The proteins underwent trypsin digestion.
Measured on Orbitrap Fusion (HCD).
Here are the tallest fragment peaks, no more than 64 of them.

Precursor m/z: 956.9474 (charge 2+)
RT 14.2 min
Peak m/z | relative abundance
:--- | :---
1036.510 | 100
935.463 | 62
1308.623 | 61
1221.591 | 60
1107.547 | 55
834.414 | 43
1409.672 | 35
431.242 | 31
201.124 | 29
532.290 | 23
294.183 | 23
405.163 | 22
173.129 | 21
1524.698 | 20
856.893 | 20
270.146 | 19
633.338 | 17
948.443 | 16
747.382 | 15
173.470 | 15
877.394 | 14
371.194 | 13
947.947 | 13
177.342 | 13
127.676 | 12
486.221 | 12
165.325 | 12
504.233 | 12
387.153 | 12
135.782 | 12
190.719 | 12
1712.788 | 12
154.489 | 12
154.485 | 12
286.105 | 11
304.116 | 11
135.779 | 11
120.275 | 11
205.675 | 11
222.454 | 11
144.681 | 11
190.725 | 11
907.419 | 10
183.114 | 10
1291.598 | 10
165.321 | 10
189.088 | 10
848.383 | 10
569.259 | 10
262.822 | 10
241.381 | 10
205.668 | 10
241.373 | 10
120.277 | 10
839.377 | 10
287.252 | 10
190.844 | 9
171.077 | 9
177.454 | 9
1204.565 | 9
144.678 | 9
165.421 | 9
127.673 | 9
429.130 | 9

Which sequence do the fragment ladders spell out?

The neutral mass calculated from the precursor m/z 956.9474 and charge 2+ is 1911.880 Da.

Starting from water plus a proton (19.018), the y series reads from the C-terminus:
y2 294.183: +275.165 = a gap that fits F + K (order open)
y3 431.242: +137.059 = H
y4 532.290: +101.048 = T
y5 633.338: +101.048 = T
y6 747.382: +114.044 = N
y7 834.414: +87.032 = S
y8 935.463: +101.049 = T
y9 1036.510: +101.047 = T
y10 1107.547: +71.037 = A
y11 1221.591: +114.044 = N
y12 1308.623: +87.032 = S
y13 1409.672: +101.049 = T
y14 1524.698: +115.026 = D
y16 1712.788: +188.090 = a gap that fits S + T (order open)
The last y ion falls 200.10 short of MH+, which corresponds to a gap that fits A + E, or L/I + S, or T + V (order open)

b ladder from the N-terminus, baseline proton = 1.007:
b2 201.124: +200.117 = a gap that fits L/I + S, or T + V (order open)
b? 504.233: +303.109 = a gap that this step does not resolve
b? 877.394: +373.161 = a gap that this step does not resolve

Result: <gap 200.117><gap 188.090>DTSNATTSNTTH<gap 275.165>, incomplete where a mass is shown.

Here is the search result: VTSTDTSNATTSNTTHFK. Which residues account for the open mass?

200.117: VT, 200.116 by calculation
188.090: ST, 188.080 by calculation
275.165: FK, 275.163 by calculation
Calculated mass 1911.881 Da; observed 1911.880 Da.

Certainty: high, 99%
Matched peaks:
m/z 294.183: y2
m/z 431.242: y3
m/z 532.290: y4
m/z 633.338: y5
m/z 747.382: y6
m/z 834.414: y7
m/z 935.463: y8
m/z 1036.510: y9
m/z 1107.547: y10
m/z 1221.591: y11
m/z 1308.623: y12
m/z 1409.672: y13
m/z 1524.698: y14
m/z 1712.788: y16
m/z 856.893: y16²⁺
m/z 907.419: y17²⁺
m/z 201.124: b2
m/z 504.233: b5
m/z 877.394: b9
m/z 1204.565: y11-NH3
m/z 1291.598: y12-NH3
m/z 848.383: y16-NH3²⁺
m/z 183.114: b2-H2O
m/z 270.146: b3-H2O
m/z 371.194: b4-H2O
m/z 486.221: b5-H2O
m/z 173.129: a2
m/z 947.947: p-H2O²⁺
m/z 948.443: p-NH3²⁺
m/z 171.077: internal TS-H2O
m/z 189.088: internal TS
m/z 286.105: internal STD-H2O
m/z 304.116: internal STD
m/z 405.163: internal TSTD